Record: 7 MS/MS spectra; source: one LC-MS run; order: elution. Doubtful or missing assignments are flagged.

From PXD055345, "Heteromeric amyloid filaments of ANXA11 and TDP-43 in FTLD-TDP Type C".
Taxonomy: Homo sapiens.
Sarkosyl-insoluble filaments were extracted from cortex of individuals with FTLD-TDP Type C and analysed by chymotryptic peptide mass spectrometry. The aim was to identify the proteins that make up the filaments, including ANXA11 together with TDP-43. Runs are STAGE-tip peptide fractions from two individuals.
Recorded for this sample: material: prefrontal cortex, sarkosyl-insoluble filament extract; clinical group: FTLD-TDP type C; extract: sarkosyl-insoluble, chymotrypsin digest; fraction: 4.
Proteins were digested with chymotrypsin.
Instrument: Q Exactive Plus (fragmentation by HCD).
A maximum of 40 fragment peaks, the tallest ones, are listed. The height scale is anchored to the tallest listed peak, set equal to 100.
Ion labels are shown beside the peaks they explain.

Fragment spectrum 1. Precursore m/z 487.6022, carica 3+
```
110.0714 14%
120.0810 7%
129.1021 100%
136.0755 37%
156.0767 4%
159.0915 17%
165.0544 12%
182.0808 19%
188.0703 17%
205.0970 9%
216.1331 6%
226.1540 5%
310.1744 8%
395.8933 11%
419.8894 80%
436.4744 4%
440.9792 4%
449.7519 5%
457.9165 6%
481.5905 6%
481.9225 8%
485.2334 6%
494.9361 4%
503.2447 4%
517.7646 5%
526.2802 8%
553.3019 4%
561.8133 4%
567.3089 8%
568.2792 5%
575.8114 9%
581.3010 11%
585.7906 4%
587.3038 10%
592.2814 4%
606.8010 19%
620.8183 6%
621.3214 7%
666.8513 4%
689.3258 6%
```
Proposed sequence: unidentified

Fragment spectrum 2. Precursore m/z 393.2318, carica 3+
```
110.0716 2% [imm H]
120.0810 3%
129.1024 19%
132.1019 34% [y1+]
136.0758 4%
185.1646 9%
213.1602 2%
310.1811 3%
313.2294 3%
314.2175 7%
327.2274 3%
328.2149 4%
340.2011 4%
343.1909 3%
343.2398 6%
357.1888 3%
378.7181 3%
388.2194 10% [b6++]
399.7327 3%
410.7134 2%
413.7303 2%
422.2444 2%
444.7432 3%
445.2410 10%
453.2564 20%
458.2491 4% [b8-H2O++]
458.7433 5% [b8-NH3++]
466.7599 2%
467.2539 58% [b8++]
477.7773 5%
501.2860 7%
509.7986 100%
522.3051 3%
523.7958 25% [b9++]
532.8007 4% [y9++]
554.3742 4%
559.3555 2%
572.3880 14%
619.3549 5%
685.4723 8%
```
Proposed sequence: LPRHRDTGIL
Chance of being right: 0.85
Alternatives: n/a

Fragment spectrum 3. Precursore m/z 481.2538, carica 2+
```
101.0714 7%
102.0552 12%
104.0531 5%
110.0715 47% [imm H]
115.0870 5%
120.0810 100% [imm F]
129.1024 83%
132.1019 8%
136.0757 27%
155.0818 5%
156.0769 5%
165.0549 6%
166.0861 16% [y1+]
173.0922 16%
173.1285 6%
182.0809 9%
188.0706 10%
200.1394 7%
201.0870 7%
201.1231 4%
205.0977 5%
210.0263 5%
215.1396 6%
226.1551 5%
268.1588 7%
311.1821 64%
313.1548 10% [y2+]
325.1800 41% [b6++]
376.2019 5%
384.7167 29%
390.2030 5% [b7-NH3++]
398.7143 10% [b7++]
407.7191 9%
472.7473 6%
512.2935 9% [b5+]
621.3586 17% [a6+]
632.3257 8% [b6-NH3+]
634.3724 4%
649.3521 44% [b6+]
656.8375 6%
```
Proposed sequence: IGRANHFF
Chance of being right: 0.65
Alternatives: n/a

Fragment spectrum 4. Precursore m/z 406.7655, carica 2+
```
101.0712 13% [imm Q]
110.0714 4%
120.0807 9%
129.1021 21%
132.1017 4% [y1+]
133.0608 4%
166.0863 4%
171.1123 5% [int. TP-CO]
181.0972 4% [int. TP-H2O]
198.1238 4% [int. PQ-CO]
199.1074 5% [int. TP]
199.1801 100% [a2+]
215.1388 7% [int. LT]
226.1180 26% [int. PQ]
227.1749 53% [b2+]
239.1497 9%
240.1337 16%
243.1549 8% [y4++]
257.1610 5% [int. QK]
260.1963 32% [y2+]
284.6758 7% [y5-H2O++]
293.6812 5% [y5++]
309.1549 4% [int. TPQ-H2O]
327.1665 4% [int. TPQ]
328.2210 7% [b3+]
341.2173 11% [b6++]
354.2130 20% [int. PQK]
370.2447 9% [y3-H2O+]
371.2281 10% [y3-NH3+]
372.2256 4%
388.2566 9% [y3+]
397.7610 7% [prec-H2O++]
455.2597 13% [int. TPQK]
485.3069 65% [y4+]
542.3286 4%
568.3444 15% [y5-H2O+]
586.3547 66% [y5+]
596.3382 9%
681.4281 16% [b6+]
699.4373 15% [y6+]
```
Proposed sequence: ILTPQKL
Chance of being right: 0.90
Alternatives: n/a

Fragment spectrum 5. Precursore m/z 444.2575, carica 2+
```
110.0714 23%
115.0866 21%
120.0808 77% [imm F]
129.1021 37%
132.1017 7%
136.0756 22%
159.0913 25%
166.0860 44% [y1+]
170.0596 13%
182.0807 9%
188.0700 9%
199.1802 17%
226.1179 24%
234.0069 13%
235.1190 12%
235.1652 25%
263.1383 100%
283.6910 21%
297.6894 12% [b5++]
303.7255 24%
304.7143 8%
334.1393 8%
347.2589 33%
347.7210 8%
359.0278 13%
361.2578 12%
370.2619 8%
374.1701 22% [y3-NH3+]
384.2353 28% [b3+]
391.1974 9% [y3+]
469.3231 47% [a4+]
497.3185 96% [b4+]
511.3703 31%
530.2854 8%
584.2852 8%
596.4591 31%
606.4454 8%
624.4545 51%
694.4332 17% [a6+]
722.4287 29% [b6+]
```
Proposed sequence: LRNIPQF
Chance of being right: 0.70
Alternatives: n/a

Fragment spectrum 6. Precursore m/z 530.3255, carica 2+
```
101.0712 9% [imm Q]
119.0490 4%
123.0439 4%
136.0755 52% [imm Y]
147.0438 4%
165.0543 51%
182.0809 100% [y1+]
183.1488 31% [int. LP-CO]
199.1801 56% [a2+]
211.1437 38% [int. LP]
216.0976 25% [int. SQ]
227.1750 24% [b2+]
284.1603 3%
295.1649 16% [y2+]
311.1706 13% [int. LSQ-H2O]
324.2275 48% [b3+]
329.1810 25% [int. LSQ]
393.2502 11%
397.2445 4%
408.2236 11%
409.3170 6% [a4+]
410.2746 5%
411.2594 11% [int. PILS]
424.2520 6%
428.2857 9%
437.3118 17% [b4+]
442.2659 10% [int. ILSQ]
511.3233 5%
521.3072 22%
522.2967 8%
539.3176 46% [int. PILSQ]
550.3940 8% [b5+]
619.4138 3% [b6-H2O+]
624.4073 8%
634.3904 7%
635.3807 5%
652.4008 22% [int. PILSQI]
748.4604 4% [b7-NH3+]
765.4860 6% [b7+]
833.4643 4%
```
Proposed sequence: LLPILSQIY
Chance of being right: 0.95
Alternatives: n/a

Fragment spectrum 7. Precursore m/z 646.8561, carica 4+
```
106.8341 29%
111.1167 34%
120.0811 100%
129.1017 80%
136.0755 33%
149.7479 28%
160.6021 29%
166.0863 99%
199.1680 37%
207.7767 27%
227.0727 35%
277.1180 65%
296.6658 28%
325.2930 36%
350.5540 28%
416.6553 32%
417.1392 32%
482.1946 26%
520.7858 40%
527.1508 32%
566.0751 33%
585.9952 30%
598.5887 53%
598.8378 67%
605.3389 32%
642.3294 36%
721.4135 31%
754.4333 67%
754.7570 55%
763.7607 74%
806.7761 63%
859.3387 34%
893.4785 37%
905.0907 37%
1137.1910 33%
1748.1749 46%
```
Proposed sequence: no peptide assigned